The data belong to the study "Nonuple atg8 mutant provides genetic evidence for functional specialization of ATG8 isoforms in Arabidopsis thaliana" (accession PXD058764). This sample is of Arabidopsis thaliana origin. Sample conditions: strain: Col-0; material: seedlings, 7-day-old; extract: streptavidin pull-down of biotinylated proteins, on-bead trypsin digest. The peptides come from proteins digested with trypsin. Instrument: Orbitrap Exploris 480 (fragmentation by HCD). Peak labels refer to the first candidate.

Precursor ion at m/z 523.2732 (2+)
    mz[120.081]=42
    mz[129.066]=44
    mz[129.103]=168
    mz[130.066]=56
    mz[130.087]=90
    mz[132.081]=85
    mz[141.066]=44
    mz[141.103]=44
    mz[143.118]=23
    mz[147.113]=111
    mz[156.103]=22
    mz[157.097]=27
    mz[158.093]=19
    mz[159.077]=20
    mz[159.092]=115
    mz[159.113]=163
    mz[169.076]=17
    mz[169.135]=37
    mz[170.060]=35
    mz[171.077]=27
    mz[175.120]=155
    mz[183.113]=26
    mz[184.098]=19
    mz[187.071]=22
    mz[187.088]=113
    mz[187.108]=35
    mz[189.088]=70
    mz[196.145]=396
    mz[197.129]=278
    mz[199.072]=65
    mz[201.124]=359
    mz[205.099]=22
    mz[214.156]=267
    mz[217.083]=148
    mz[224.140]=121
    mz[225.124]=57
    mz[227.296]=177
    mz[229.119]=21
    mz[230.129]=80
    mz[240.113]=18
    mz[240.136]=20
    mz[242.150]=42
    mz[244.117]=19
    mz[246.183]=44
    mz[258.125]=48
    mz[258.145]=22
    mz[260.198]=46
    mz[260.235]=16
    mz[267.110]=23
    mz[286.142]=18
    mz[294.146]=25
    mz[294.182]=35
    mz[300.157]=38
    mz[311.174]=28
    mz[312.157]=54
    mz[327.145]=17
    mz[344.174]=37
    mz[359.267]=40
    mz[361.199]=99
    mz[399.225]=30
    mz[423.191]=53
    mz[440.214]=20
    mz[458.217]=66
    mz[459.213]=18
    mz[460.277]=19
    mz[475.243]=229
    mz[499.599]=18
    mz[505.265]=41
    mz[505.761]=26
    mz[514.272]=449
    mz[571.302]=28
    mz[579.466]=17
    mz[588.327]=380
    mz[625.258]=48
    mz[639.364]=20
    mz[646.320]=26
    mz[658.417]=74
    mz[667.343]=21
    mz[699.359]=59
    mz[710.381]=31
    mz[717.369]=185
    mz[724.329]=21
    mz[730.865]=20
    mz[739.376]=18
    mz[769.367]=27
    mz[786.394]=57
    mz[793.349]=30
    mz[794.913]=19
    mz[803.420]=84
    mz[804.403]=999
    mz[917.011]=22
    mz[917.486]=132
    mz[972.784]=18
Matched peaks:
175.120	y1
361.199	y2
475.243	y3
588.327	y4
717.369	y5
804.403	y6
917.486	y7
242.150	b2
158.093	y1-NH3
344.174	y2-NH3
699.359	y5-H2O
786.394	y6-H2O
224.140	b2-H2O
225.124	b2-NH3
311.174	b3-H2O
312.157	b3-NH3
440.214	b4-H2O
667.343	b6-H2O
214.156	a2
514.272	p-H2O^2
183.113	int(LS-H2O)
189.088	int(SE-CO)
199.072	int(SE-H2O)
201.124	int(LS)
217.083	int(SE)
159.092	W immonium
Suggested sequence: QLSELNWR (99%)
Mods: none; Calculated monoisotopic mass: 1044.5352 Da; Precursor error: -3.2 ppm; Intensity explained: 55%; Bond coverage: 7 of 7; Precursor neutral mass: 1044.532 Da; Residues whose order the peaks leave open: none